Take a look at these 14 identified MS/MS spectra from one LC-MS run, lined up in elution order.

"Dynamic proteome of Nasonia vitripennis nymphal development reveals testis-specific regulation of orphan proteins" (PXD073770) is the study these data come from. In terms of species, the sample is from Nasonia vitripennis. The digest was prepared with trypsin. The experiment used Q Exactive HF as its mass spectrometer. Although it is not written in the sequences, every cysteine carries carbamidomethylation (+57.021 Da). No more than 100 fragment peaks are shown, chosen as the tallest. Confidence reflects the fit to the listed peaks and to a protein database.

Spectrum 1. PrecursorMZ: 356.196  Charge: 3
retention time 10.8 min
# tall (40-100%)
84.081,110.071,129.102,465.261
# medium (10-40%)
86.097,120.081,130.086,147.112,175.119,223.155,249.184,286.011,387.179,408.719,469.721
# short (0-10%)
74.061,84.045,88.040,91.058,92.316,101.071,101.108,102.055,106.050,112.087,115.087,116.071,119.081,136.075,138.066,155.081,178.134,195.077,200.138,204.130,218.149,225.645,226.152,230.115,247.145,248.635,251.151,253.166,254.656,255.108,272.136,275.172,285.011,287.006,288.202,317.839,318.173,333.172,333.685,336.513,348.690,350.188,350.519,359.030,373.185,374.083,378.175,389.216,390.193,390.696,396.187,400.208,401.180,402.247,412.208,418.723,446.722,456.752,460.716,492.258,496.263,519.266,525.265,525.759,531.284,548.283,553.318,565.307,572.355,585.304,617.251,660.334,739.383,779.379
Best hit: HIREENLR
Confidence: firm, 99%
Peak labels: 84.045 -> Imm-E-H2O, 86.097 -> Imm-L/I, 102.055 -> Imm-E, 110.071 -> Imm-H, 112.087 -> Imm-R-NH3, 175.119 -> y1, 204.130 -> b3^2, 223.155 -> a2, 251.151 -> b2, 288.202 -> y2, 333.172 -> b5^2, 350.188 -> precursor-H2O^3, 350.519 -> precursor-NH3^3, 390.193 -> b6^2, 400.208 -> y6-NH3^2, 402.247 -> y3, 408.719 -> y6^2, 456.752 -> y7-NH3^2, 465.261 -> y7^2, 519.266 -> b4-NH3, 531.284 -> y4, 660.334 -> y5, 779.379 -> b6

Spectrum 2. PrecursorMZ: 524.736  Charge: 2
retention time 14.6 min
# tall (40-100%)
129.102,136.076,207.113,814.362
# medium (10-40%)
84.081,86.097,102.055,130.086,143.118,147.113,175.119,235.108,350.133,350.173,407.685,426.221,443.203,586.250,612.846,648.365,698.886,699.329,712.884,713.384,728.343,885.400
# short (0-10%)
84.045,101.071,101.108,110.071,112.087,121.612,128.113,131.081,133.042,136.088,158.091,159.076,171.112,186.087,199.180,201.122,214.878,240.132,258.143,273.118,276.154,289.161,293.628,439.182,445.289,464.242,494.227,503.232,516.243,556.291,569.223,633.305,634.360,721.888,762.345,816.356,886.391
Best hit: YADLCHNR
Confidence: firm, 99%
Peak labels: 86.097 -> Imm-L/I, 110.071 -> Imm-H, 112.087 -> Imm-R-NH3, 133.042 -> Imm-C(cam), 136.076 -> Imm-Y, 158.091 -> y1-NH3, 175.119 -> y1, 207.113 -> a2, 235.108 -> b2, 289.161 -> y2, 293.628 -> y4^2, 350.133 -> b3, 350.173 -> y5^2, 407.685 -> y6^2, 426.221 -> y3, 443.203 -> y7^2, 569.223 -> y4-NH3, 586.250 -> y4, 699.329 -> y5, 814.362 -> y6, 885.400 -> y7

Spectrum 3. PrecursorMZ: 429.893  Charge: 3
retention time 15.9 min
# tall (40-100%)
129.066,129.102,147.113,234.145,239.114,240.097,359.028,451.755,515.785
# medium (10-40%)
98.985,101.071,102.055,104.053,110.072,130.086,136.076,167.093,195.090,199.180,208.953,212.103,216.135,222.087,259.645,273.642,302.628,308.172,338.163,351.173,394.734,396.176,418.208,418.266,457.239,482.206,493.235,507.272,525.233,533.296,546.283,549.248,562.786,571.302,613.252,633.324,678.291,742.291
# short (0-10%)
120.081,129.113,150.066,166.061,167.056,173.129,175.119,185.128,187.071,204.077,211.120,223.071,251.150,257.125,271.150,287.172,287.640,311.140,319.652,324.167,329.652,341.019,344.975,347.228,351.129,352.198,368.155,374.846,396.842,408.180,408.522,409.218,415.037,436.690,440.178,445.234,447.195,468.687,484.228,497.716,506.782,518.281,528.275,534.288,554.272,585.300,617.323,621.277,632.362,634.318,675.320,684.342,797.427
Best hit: EQQNRVDALSK
Confidence: firm, 99%
Peak labels: 101.071 -> Imm-Q, 102.055 -> a1, 129.102 -> y1-H2O, 129.113 -> Imm-R, 130.086 -> y1-NH3, 147.113 -> y1, 216.135 -> y2-H2O, 234.145 -> y2, 240.097 -> b2-H2O, 308.172 -> y6-NH3^2, 319.652 -> b5-H2O^2, 347.228 -> y3, 368.155 -> b3-H2O, 394.734 -> y7^2, 418.266 -> y4, 451.755 -> y8^2, 506.782 -> y9-H2O^2, 507.272 -> y9-NH3^2, 515.785 -> y9^2, 533.296 -> y5, 571.302 -> y10-NH3^2, 632.362 -> y6
Likely co-fragmented peptide: THLGHEMMGM[Oxidation]K, charge 3, m/z 429.86; its peaks: 239.114 -> b2, 352.198 -> b3, 409.218 -> b4, 482.206 -> y4, 613.252 -> y5, 675.320 -> b6, 742.291 -> y6

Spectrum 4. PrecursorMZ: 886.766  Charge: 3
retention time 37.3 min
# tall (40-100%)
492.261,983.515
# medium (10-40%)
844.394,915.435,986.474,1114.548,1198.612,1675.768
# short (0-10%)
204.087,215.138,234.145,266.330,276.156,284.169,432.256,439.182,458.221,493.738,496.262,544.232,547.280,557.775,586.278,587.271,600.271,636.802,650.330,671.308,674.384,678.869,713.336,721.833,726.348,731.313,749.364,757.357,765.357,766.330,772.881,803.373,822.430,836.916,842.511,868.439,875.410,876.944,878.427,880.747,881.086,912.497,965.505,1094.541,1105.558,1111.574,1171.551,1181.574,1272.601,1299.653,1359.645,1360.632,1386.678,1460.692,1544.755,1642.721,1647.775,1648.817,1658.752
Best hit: NAREEMLAAQGTSTSQPPDELKER
Confidence: firm, 99%
Peak labels: 432.256 -> y3, 439.182 -> int PPDE, 458.221 -> b8^2, 492.261 -> y8^2, 493.738 -> b9^2, 547.280 -> y9-H2O^2, 557.775 -> b10^2, 586.278 -> b11^2, 600.271 -> b5, 636.802 -> b12^2, 650.330 -> y11^2, 671.308 -> b13-H2O^2, 674.384 -> y5, 721.833 -> b14-H2O^2, 731.313 -> b6, 765.357 -> b15-H2O^2, 772.881 -> y14^2, 836.916 -> y15^2, 844.394 -> b7, 881.086 -> precursor-NH3^3, 915.435 -> b8, 965.505 -> y8-H2O, 983.515 -> y8, 986.474 -> b9, 1094.541 -> y20^2, 1111.574 -> y9, 1171.551 -> b11, 1181.574 -> y10-NH3, 1198.612 -> y10, 1272.601 -> b12, 1299.653 -> y11, 1359.645 -> b13, 1386.678 -> y12, 1460.692 -> b14, 1544.755 -> y14, 1647.775 -> a16, 1658.752 -> b16-NH3, 1675.768 -> b16

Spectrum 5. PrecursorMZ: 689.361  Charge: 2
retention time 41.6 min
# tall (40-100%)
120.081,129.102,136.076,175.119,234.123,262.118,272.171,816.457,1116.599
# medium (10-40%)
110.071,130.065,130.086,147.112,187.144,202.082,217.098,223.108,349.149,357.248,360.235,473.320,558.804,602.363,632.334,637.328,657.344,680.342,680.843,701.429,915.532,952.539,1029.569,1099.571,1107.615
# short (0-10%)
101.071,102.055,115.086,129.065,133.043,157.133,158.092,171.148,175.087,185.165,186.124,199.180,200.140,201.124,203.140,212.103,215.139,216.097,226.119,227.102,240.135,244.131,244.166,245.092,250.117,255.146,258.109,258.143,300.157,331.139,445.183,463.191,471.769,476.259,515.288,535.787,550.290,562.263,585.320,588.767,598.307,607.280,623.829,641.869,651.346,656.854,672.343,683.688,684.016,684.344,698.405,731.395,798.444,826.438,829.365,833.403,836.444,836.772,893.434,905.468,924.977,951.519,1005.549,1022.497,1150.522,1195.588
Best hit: NFSNVDVELGKR
Confidence: firm, 99%
Peak labels: 102.055 -> Imm-E, 120.081 -> Imm-F, 158.092 -> y1-NH3, 175.119 -> y1, 186.124 -> int GK, 202.082 -> int SN, 234.123 -> a2, 245.092 -> b2-NH3, 262.118 -> b2, 300.157 -> int ELG, 331.139 -> b3-H2O, 349.149 -> b3, 360.235 -> y3, 445.183 -> b4-H2O, 463.191 -> b4, 473.320 -> y4, 515.288 -> y9^2, 550.290 -> y10-NH3^2, 558.804 -> y10^2, 562.263 -> b5, 602.363 -> y5, 623.829 -> y11-NH3^2, 632.334 -> y11^2, 680.843 -> precursor-NH3^2, 701.429 -> y6, 798.444 -> y7-H2O, 816.457 -> y7, 915.532 -> y8, 1029.569 -> y9, 1099.571 -> y10-NH3, 1116.599 -> y10

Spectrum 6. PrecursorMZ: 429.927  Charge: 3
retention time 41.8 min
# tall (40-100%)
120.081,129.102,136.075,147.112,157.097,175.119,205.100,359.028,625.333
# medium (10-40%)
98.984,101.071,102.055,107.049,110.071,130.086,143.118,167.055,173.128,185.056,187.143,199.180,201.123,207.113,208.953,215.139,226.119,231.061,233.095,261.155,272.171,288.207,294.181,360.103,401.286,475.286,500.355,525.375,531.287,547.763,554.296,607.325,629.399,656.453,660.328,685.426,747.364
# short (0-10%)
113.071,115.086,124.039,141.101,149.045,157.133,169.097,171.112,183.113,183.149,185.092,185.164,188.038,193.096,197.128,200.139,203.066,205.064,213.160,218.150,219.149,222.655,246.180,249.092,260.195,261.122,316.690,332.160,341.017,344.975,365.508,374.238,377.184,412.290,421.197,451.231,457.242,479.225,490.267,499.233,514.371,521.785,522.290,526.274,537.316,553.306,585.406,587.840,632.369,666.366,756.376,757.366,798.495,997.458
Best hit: ITM[Oxidation]KLPLTINK
Confidence: good, 90%
Peak labels: 129.102 -> y1-H2O, 130.086 -> y1-NH3, 147.112 -> y1, 187.143 -> a2, 197.128 -> b2-H2O, 215.139 -> b2, 261.155 -> y2, 374.238 -> y3, 475.286 -> y4, 490.267 -> b4, 537.316 -> y9^2, 587.840 -> y10^2, 685.426 -> y6, 798.495 -> y7
Likely co-fragmented peptide: TMAPYFK, charge 2, m/z 429.21; its peaks: 233.095 -> b2, 294.181 -> y2, 457.242 -> y3, 554.296 -> y4, 625.333 -> y5, 756.376 -> y6

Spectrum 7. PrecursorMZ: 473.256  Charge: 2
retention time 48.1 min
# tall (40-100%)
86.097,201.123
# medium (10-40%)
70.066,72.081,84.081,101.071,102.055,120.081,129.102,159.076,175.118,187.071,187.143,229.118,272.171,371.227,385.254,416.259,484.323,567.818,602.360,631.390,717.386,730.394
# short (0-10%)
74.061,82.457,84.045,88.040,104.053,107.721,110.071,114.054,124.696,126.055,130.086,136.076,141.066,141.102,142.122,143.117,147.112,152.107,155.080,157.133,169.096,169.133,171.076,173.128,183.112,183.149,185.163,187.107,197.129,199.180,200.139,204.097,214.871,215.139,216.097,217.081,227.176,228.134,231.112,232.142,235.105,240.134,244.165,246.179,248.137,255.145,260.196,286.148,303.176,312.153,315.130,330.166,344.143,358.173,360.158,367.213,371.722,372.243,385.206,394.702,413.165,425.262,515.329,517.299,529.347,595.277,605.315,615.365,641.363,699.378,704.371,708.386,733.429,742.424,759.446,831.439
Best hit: DLDSVIQR
Confidence: firm, 99%
Peak labels: 72.081 -> Imm-V, 84.045 -> Imm-Q-NH3, 86.097 -> Imm-L/I, 88.040 -> a1, 101.071 -> Imm-Q, 175.118 -> y1, 201.123 -> a2, 229.118 -> b2, 286.148 -> y2-NH3, 303.176 -> y2, 344.143 -> b3, 413.165 -> b4-H2O, 416.259 -> y3, 515.329 -> y4, 602.360 -> y5, 699.378 -> y6-H2O, 717.386 -> y6

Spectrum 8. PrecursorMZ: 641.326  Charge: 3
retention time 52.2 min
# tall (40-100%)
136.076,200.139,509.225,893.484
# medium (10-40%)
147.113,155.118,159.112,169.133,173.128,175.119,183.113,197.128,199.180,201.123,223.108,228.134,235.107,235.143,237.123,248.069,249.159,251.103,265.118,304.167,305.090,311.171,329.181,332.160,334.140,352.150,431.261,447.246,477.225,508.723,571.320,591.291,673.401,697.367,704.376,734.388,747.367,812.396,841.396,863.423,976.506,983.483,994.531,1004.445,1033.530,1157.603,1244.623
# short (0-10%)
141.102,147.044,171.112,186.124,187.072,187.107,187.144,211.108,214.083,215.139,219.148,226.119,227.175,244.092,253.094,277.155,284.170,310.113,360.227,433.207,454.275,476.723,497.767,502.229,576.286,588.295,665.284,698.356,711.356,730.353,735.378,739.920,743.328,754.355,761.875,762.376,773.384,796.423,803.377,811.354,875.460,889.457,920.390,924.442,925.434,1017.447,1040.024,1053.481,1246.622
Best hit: NLTYSVSYTPVNEGLHK
Confidence: firm, 99%
Peak labels: 136.076 -> Imm-Y, 147.113 -> y1, 200.139 -> a2, 211.108 -> b2-NH3, 228.134 -> b2, 284.170 -> y2, 311.171 -> b3-H2O, 329.181 -> b3, 334.140 -> int TYS-H2O, 352.150 -> int TYS, 447.246 -> y8^2, 454.275 -> y4, 497.767 -> y9^2, 697.367 -> y6, 747.367 -> b7-H2O, 796.423 -> y7, 875.460 -> y8-H2O, 893.484 -> y8, 976.506 -> y9-H2O, 994.531 -> y9, 1157.603 -> y10, 1244.623 -> y11

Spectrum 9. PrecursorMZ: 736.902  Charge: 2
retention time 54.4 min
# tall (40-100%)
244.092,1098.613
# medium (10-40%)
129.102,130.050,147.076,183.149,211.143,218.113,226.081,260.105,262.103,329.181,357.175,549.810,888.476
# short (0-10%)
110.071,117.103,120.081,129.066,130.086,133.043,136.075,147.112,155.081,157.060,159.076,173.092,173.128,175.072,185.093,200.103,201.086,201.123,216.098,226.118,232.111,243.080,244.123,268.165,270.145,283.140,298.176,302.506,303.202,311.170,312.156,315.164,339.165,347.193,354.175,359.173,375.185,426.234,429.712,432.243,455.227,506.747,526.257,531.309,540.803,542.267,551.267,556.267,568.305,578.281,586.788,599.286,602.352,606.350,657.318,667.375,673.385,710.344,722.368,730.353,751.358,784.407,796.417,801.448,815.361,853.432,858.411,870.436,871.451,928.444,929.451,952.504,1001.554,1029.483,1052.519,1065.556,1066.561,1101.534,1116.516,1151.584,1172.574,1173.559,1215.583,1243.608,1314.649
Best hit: SSSLPLSQAAVEGVK
Confidence: firm, 99%
Peak labels: 129.102 -> y1-H2O, 130.086 -> y1-NH3, 147.076 -> a2, 147.112 -> y1, 157.060 -> b2-H2O, 173.128 -> int SL-CO, 175.072 -> b2, 183.149 -> int LP-CO, 200.103 -> int QA, 201.123 -> int SL, 211.143 -> int LP, 216.098 -> int SQ, 244.092 -> b3-H2O, 262.103 -> b3, 298.176 -> int SLP, 303.202 -> y3, 311.170 -> int LSQ-H2O, 329.181 -> int LSQ, 347.193 -> a4, 357.175 -> b4-H2O, 375.185 -> b4, 426.234 -> int PLSQ, 432.243 -> y4, 531.309 -> y5, 540.803 -> y11-H2O^2, 549.810 -> y11^2, 568.305 -> int PLSQAA, 602.352 -> y6, 606.350 -> y12^2, 673.385 -> y7, 784.407 -> y8-NH3, 801.448 -> y8, 853.432 -> b9-H2O, 871.451 -> b9, 888.476 -> y9, 1001.554 -> y10, 1098.613 -> y11
Likely co-fragmented peptide: VCVSTIESGFM[Oxidation]TK, charge 2, m/z 737.85; its peaks: 260.105 -> b2, 359.173 -> b3, 599.286 -> y5, 815.361 -> y7, 928.444 -> y8, 1029.483 -> y9, 1116.516 -> y10, 1215.583 -> y11

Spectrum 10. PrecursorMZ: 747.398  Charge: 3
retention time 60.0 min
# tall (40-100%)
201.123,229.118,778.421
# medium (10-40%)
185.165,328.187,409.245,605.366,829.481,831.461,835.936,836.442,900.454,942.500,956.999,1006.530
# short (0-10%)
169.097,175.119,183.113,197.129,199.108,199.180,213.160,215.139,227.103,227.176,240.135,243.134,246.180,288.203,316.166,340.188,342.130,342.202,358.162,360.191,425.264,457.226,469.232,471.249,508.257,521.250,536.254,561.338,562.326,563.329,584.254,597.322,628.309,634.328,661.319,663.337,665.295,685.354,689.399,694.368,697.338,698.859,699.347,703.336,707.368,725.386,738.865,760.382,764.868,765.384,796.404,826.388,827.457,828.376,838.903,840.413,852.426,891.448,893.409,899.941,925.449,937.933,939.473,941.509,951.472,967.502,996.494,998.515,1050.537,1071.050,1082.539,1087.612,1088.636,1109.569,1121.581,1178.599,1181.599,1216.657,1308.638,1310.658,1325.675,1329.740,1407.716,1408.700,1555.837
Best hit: VEVLEDPELEKQPEPVYVK
Confidence: firm, 99%
Peak labels: 185.165 -> int VL-CO, 197.129 -> int PV, 199.108 -> int PE-CO, 201.123 -> a2, 213.160 -> int VL, 215.139 -> int LE-CO, 227.103 -> int PE, 229.118 -> b2, 243.134 -> int LE, 246.180 -> y2, 328.187 -> b3, 340.188 -> int PEL, 342.130 -> int EDP, 342.202 -> int EVL, 358.162 -> int LED, 360.191 -> int PVY, 409.245 -> y3, 457.226 -> int VLED, 469.232 -> int PELE, 597.322 -> int PELEK, 605.366 -> y5, 685.354 -> int PEPVYV, 725.386 -> int PELEKQ, 778.421 -> y13^2, 831.461 -> y7, 835.936 -> y14^2, 836.442 -> y14^2+i, 891.448 -> y15-H2O^2, 900.454 -> y15^2, 941.509 -> y8-H2O, 942.500 -> y8-NH3, 956.999 -> y16^2, 1006.530 -> y17^2, 1071.050 -> y18^2, 1087.612 -> y9, 1216.657 -> y10, 1329.740 -> y11, 1555.837 -> y13

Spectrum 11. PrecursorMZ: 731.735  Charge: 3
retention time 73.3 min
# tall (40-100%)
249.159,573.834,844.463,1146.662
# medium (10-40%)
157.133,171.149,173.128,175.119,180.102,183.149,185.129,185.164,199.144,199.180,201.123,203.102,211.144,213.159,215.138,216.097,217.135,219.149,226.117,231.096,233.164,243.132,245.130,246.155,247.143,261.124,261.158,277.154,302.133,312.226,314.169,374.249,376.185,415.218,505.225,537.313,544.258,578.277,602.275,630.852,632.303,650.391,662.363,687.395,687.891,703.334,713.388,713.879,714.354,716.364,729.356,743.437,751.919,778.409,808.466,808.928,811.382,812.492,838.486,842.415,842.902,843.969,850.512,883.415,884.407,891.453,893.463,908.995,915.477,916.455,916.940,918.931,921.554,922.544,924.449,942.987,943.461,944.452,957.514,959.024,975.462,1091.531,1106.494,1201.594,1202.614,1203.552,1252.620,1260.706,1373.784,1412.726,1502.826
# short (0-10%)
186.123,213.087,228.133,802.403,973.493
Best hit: LYTEAIELNPQASLLYAKR
Confidence: firm, 99%
Peak labels: 175.119 -> y1, 249.159 -> a2, 277.154 -> b2, 302.133 -> int TEA, 314.169 -> int EAI, 374.249 -> y3, 415.218 -> int TEAI, 537.313 -> y4, 573.834 -> y10^2, 578.277 -> b5, 630.852 -> y11^2, 650.391 -> y5, 687.395 -> y12^2, 687.891 -> y12^2+i, 751.919 -> y13^2, 802.403 -> b7-H2O, 808.466 -> y14^2, 843.969 -> y15^2, 850.512 -> y7, 915.477 -> b8-H2O, 921.554 -> y8, 959.024 -> y17^2, 1146.662 -> y10, 1260.706 -> y11, 1373.784 -> y12, 1502.826 -> y13

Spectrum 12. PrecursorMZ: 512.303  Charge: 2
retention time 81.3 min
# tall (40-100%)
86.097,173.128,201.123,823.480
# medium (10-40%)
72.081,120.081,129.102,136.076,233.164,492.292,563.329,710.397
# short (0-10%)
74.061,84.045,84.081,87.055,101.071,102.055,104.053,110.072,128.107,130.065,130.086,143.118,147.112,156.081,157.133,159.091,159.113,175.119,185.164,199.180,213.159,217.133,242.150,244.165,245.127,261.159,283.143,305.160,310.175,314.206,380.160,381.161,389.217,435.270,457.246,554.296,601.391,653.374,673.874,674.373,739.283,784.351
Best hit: TVLFAGIFR
Confidence: firm, 99%
Peak labels: 72.081 -> Imm-V, 74.061 -> a1, 86.097 -> Imm-L/I, 120.081 -> Imm-F, 173.128 -> a2, 175.119 -> y1, 185.164 -> int VL-CO, 201.123 -> b2, 213.159 -> int VL, 233.164 -> int LF-CO, 242.150 -> int AGI, 261.159 -> int LF, 305.160 -> y2-NH3, 314.206 -> b3, 389.217 -> int LFAG, 435.270 -> y3, 492.292 -> y4, 563.329 -> y5, 710.397 -> y6, 823.480 -> y7

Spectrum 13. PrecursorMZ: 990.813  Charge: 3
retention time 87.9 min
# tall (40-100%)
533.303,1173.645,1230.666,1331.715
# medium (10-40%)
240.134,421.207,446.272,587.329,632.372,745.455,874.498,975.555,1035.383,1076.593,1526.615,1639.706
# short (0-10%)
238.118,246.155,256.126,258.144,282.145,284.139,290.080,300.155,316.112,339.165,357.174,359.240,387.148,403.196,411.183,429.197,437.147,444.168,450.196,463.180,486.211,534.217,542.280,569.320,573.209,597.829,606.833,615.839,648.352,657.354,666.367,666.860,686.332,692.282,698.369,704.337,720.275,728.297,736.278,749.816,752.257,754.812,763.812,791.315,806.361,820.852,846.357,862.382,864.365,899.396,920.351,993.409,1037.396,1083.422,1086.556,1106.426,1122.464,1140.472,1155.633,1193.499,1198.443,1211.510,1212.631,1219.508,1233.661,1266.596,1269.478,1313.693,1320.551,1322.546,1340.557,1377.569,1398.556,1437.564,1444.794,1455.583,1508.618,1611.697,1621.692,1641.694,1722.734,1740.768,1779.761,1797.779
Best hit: EKYPWCEFAEDALTGPTTELVSSLAR
Confidence: firm, 99%
Peak labels: 240.134 -> b2-H2O, 246.155 -> y2, 258.144 -> b2, 284.139 -> int PW, 290.080 -> int CE, 300.155 -> int DAL, 316.112 -> int AED, 357.174 -> int TGPT, 359.240 -> y3, 387.148 -> int AEDA, 403.196 -> b3-H2O, 421.207 -> b3, 429.197 -> int EDAL, 437.147 -> int CEF, 444.168 -> int PWC, 446.272 -> y4, 463.180 -> int FAED, 533.303 -> y5, 542.280 -> int PTTEL, 573.209 -> int PWCE, 587.329 -> y11^2, 606.833 -> y12-H2O^2, 615.839 -> y12^2, 632.372 -> y6, 657.354 -> y13-H2O^2, 666.367 -> y13^2, 686.332 -> b5-H2O, 704.337 -> b5, 720.275 -> int PWCEF, 728.297 -> b11^2, 745.455 -> y7, 754.812 -> b12-H2O^2, 763.812 -> b12^2, 791.315 -> int PWCEFA, 846.357 -> b6-H2O, 864.365 -> b6, 874.498 -> y8, 899.396 -> b15^2, 975.555 -> y9, 993.409 -> b7, 1076.593 -> y10, 1122.464 -> b8-H2O, 1140.472 -> b8, 1155.633 -> y11-H2O, 1173.645 -> y11, 1193.499 -> b9-H2O, 1211.510 -> b9, 1230.666 -> y12, 1266.596 -> y23-H2O^2, 1313.693 -> y13-H2O, 1322.546 -> b10-H2O, 1331.715 -> y13, 1340.557 -> b10, 1437.564 -> b11-H2O, 1444.794 -> y14, 1455.583 -> b11, 1508.618 -> b12-H2O, 1526.615 -> b12, 1621.692 -> b13-H2O, 1639.706 -> b13, 1722.734 -> b14-H2O, 1740.768 -> b14, 1779.761 -> b15-H2O, 1797.779 -> b15

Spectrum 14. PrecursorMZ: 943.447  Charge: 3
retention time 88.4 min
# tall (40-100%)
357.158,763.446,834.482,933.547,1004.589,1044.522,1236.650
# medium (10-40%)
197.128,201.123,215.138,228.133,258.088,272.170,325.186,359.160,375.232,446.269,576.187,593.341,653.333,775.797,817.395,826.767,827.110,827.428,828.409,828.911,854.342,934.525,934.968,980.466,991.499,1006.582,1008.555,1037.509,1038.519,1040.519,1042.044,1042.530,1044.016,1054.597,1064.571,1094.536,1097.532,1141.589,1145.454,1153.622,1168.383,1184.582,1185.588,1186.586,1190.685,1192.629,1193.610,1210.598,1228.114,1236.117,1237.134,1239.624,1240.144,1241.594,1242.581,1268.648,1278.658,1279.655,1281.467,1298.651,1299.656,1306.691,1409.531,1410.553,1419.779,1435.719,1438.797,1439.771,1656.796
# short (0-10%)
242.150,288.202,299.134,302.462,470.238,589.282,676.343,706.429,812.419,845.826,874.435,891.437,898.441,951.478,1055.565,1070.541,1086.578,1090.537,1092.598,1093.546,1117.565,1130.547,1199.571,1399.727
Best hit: DHYCTFNDDIQGTASVAVAGLFASLR
Confidence: firm, 99%
Peak labels: 228.133 -> int VAG, 242.150 -> int AVA, 288.202 -> y2, 375.232 -> y3, 446.269 -> y4, 576.187 -> b4, 593.341 -> y5, 706.429 -> y6, 763.446 -> y7, 775.797 -> b13-NH3^2, 834.482 -> y8, 854.342 -> b15-H2O^2, 933.547 -> y9, 1004.589 -> y10, 1168.383 -> b9, 1190.685 -> y12, 1281.467 -> b10, 1409.531 -> b11, 1419.779 -> y15